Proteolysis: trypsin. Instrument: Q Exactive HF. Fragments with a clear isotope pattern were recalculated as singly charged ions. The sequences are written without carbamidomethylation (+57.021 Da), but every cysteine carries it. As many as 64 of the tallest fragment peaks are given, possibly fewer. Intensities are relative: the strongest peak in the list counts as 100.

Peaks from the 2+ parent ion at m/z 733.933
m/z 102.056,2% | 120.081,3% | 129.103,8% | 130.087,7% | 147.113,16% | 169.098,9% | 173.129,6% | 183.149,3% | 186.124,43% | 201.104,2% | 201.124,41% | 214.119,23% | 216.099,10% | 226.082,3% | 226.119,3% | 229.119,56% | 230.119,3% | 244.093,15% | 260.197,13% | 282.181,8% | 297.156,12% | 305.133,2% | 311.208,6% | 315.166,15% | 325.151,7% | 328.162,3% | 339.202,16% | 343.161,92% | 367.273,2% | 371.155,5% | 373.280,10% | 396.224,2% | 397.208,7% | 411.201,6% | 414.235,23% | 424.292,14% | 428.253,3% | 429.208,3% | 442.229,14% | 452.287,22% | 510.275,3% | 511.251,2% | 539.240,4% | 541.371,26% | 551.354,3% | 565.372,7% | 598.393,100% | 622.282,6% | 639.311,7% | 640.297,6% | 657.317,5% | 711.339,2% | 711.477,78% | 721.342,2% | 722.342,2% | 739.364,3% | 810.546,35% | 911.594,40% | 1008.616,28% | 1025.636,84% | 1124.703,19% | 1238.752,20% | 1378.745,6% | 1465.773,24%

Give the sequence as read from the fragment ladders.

Precursor: m/z 733.933; charge: 2+; neutral mass: 1465.851 Da.

y series from the C-terminal end, starting value H2O + H+ (19.018):
y1 147.113: +128.095 = K
y2 260.197: +113.084 = L/I
y3 373.280: +113.083 = L/I
y5 541.371: +168.091 = perhaps A + P (order unknown)
y6 598.393: +57.022 = G
y7 711.477: +113.084 = L/I
y8 810.546: +99.069 = V
y9 911.594: +101.048 = T
y10 1025.636: +114.042 = N
y11 1124.703: +99.067 = V
y12 1238.752: +114.049 = N
Going from the last y ion to the whole peptide (MH+): 228.11 = perhaps D + L/I, or E + V, or M + P (order unknown)

b ladder, starting at 1.007 for a proton, read from the N-terminus:
b2 229.119: +228.112 = perhaps D + L/I, or E + V, or M + P (order unknown)
b3 343.161: +114.042 = N
b4 442.229: +99.068 = V
b6 657.317: +215.088 = perhaps N + T, or Q + S (order unknown)

Reading, N- to C-terminus: {228.112}NVNTVLG{168.091}LLK (unresolved stretches are given as masses). I and L are not distinguished.

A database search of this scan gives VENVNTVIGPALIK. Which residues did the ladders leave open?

The gap of 228.112 is VE, calculated 228.111.
The gap of 168.091 is PA, calculated 168.090.
Calculated mass 1465.850 Da; observed 1465.851 Da.

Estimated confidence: 99%
Annotation:
y1: 147.11
y2: 260.20
y3: 373.28
y5: 541.37
y6: 598.39
y7: 711.48
y8: 810.55
y9: 911.59
y10: 1025.64
y11: 1124.70
y12: 1238.75
b2: 229.12
b3: 343.16
b4: 442.23
b6: 657.32
y1-18: 129.10
y1-17: 130.09
y10-17: 1008.62
b3-18: 325.15
b6-18: 639.31
b6-17: 640.30
b7-17: 739.36
a2: 201.12
a3: 315.17
a4: 414.24
PA internal: 169.10
NV-28 internal: 186.12
NV internal: 214.12
NT internal: 216.10
EN-18 internal: 226.08
GPA internal: 226.12
EN internal: 244.09
PAL internal: 282.18
NVN internal: 328.16
IGPA internal: 339.20
NTVI internal: 428.25
NVNT internal: 429.21
immonium E: 102.06